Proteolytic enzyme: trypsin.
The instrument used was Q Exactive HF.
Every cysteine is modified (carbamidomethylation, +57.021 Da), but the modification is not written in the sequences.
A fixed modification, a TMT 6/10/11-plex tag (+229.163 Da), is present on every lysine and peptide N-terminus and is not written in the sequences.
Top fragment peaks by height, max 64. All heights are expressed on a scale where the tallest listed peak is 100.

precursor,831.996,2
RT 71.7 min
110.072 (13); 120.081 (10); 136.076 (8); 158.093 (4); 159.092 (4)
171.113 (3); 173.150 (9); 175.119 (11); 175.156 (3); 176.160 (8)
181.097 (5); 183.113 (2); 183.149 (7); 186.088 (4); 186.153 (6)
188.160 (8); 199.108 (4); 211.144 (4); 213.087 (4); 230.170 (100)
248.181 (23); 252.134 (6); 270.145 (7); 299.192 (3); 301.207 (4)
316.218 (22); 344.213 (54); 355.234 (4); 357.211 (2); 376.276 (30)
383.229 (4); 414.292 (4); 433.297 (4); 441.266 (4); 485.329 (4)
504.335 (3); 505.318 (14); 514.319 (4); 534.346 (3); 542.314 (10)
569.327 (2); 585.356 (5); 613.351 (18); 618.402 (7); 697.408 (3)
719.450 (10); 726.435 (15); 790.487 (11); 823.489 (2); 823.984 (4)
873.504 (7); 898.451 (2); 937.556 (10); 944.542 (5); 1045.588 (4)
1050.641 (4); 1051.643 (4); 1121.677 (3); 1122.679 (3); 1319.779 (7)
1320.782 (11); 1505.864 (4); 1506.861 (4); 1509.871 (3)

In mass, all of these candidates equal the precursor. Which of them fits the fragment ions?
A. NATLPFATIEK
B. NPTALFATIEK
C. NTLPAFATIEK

NPTALFATIEK, listed as B.

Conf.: 99%
Explained peaks:
Imm-F 120.081
int. PT-CO 171.113
int. PT-H2O 181.097
int. PT 199.108
intact tag 230.170
int. PTA-H2O 252.134
int. PTA 270.145
a1 316.218
b1 344.213
y1 376.276
int. PTAL 383.229
b2 441.266
y2 505.318
a3 514.319
b3 542.314
a4 585.356
b4 613.351
y3 618.402
y4 719.450
b5 726.435
y5 790.487
p-NH3++ 823.489
p-NH3++ isotope 823.984
b6 873.504
y6 937.556
b7 944.542
b8 1045.588
y7 1050.641
y7 isotope 1051.643
y8 1121.677
y8 isotope 1122.679
y10 1319.779
y10 isotope 1320.782